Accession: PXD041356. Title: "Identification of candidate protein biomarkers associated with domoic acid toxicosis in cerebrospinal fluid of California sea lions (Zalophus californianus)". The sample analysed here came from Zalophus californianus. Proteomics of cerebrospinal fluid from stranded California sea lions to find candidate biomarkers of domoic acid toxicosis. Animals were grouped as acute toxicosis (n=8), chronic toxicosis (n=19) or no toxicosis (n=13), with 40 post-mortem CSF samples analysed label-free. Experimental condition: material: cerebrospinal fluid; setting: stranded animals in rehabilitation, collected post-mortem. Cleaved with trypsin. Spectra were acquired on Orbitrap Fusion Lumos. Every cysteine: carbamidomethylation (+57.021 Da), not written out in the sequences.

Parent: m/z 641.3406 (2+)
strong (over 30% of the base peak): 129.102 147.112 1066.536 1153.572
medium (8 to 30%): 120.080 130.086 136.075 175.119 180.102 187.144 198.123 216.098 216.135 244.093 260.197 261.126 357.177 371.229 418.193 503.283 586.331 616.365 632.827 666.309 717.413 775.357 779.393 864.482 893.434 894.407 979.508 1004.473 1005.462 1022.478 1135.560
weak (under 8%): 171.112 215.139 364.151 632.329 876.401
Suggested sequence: KSSDFTLNELK
Probability correct: 0.99
PTMs: none; Elemental formula: C56H92N14O20; Calculated monoisotopic mass: 1280.6612 Da; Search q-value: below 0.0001; From protein: Serotransferrin (LOC113916747, A0A6J2CBT6); Residues whose order the peaks leave open: none
Ions assigned:
120.08 → Imm-F
129.10 → y1-H2O
130.09 → y1-NH3
147.11 → y1
187.14 → internal-TL-CO
198.12 → b2-H2O
215.14 → internal-TL
216.10 → internal-NE-CO
216.14 → b2
244.09 → internal-NE
260.20 → y2
357.18 → internal-LNE
364.15 → internal-DFT
371.23 → y3-H2O
418.19 → b4
503.28 → y4
616.37 → y5
632.33 → precursor-H2O++
632.83 → precursor-NH3++
666.31 → b6
717.41 → y6
779.39 → b7
864.48 → y7
876.40 → b8-NH3
893.43 → b8
979.51 → y8
1004.47 → b9-H2O
1022.48 → b9
1066.54 → y9
1135.56 → b10
1153.57 → y10